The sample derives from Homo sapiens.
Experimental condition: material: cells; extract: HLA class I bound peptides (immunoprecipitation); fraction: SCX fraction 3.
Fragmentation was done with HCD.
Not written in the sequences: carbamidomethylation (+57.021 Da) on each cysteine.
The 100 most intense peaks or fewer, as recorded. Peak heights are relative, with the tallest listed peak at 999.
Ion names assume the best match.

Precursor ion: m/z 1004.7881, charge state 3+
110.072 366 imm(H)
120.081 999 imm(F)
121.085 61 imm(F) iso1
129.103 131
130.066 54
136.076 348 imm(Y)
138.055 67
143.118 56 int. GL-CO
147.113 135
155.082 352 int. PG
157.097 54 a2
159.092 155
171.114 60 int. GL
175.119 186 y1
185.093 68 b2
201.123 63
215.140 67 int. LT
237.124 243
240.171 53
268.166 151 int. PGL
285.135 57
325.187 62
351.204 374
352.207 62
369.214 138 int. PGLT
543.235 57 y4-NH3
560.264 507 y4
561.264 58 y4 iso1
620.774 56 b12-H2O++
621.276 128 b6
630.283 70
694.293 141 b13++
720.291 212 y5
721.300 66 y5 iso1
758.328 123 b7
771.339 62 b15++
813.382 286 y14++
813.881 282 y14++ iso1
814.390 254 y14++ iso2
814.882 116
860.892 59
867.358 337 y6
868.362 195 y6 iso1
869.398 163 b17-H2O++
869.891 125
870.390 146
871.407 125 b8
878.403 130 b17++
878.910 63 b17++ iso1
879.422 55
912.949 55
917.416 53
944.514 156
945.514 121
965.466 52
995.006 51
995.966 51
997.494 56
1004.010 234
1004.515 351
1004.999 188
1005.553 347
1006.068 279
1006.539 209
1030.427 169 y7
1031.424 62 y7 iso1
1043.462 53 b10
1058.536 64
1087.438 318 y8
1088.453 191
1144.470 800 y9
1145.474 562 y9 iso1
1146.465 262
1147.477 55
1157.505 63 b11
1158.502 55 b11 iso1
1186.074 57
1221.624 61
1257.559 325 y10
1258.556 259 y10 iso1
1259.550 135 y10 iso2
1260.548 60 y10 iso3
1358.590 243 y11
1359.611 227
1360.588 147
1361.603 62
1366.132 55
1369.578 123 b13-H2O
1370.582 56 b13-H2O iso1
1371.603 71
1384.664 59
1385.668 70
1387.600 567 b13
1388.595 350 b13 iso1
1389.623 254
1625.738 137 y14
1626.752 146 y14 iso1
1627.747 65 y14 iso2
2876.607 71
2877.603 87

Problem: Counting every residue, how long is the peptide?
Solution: 27 residues in total.

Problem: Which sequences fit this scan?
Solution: {"PSFSMAHLDGNTEPGLTLGGYFCPQCR": 0.99}